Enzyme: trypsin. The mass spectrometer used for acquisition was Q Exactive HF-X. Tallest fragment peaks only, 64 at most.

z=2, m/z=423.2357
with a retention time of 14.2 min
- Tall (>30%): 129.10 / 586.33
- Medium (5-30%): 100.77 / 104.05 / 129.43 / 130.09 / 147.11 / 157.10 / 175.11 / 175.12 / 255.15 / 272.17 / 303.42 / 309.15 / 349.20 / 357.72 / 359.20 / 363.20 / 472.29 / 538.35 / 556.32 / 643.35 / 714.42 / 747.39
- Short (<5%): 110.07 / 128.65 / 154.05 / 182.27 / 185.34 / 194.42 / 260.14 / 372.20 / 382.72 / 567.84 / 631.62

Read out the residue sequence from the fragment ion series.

The precursor, m/z 423.2357 with charge state 2+, has neutral mass 844.457 Da.

We read the y series from the C-terminus, starting from water plus a proton (19.018):
y1 175.12: +156.10 = R
y2 272.17: +97.05 = P
y3 359.20: +87.03 = S
y4 472.29: +113.09 = L/I
y5 586.33: +114.04 = N
y6 714.42: +128.09 = K
MH+ minus the last y ion: 131.04 = M

So the match is MKNLSPR, and its mass works out to 844.459 Da. Caveat: nothing in these steps tells L from I.

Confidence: 0.99
Annotation:
104.05,imm M
175.12,y1
255.15,y2-NH3
260.14,b2
272.17,y2
349.20,y6-NH3²⁺
357.72,y6²⁺
359.20,y3
472.29,y4
586.33,y5
714.42,y6